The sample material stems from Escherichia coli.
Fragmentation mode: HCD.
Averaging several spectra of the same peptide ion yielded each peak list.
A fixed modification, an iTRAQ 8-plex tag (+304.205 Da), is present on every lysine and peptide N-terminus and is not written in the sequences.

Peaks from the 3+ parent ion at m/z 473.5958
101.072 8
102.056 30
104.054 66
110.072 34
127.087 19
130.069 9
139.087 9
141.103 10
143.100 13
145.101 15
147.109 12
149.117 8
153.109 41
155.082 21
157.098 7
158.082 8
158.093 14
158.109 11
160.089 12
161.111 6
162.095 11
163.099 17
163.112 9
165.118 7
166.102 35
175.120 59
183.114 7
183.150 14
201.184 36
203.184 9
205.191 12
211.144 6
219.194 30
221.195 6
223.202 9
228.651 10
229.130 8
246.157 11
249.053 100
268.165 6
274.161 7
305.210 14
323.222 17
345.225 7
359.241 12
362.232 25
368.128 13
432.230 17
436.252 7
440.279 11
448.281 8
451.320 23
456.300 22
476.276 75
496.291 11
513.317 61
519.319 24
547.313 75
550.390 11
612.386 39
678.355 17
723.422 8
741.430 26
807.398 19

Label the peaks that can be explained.
y1+ 175.120, y2+ 246.157, y3+ 359.241, y4+ 456.300, y4++ 228.651, y5+ 513.317, y6+ 612.386, y7+ 741.430, b1+ 362.232, b2+ 476.276, b3+ 547.313, b4+ 678.355, b5+ 807.398, y1-NH3+ 158.093, y2-NH3+ 229.130, y5-NH3+ 496.291, y7-H2O+ 723.422, a2+ 448.281, a3+ 519.319, int. GP-CO 127.087, int. GP 155.082, int. VG 157.098, int. PL-CO 183.150, int. PL 211.144, int. GPL 268.165, Imm-E 102.056, Imm-M 104.054, tag ion 305.210

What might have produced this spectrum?
  GNAMEVGPLAR | 99%